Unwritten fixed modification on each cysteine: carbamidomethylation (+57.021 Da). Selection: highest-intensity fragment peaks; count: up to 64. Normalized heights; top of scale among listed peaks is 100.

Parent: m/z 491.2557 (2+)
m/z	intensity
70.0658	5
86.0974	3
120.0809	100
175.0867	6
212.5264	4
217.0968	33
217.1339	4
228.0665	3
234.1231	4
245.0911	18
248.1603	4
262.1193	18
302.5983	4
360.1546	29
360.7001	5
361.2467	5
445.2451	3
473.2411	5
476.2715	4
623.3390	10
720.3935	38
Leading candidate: FNPFDLTK
Certainty: 0.99
Intensity explained: 81%
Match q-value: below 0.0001
Identified fragments:
248.1603 → y2
361.2467 → y3
476.2715 → y4
623.3390 → y5
720.3935 → y6
360.7001 → y6^2
262.1193 → b2
245.0911 → b2-NH3
234.1231 → a2
360.1546 → PFD internal
473.2411 → PFDL internal
70.0658 → imm. P
86.0974 → imm. L/I
120.0809 → imm. F

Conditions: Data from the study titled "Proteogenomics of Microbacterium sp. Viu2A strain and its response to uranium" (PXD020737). Source organism: Microbacterium sp. Protease for the digest: trypsin. MS instrument: Q Exactive HF.